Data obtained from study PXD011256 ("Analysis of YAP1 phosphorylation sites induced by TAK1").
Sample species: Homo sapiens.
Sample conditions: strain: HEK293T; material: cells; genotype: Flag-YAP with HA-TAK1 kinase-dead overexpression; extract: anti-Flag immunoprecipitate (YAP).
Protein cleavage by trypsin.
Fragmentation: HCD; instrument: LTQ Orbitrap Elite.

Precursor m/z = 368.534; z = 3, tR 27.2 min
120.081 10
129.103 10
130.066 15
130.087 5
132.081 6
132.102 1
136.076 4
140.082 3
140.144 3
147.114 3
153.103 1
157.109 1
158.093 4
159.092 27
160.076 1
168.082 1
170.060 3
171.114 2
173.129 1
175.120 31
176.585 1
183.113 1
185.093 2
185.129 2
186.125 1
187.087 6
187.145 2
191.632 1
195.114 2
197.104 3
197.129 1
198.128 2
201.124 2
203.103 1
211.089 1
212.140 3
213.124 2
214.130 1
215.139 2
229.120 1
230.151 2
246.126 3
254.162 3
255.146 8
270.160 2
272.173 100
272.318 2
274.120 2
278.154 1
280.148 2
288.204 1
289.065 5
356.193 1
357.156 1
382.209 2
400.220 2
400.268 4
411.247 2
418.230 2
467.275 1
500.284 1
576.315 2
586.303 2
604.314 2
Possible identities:
1. KTTSWLDPR - very high
Modified residues: none; Formula: C49H78N14O15; Explained intensity: 63%; Precursor neutral mass: 1102.580 Da; Peptide ends: one end was not made by the enzyme
Fragment matches: 175.120: y1, 272.173: y2, 500.284: y4, 230.151: b2, 418.230: b4, 604.314: b5, 157.109: y1-H2O, 158.093: y1-NH3, 254.162: y2-H2O, 255.146: y2-NH3, 212.140: b2-H2O, 213.124: b2-NH3, 400.220: b4-H2O, 586.303: b5-H2O, 576.315: a5, 185.093: int(TT-H2O), 201.124: int(LD-CO), 203.103: int(TT), 229.120: int(LD), 246.126: int(SW-CO), 274.120: int(SW), 159.092: immonium W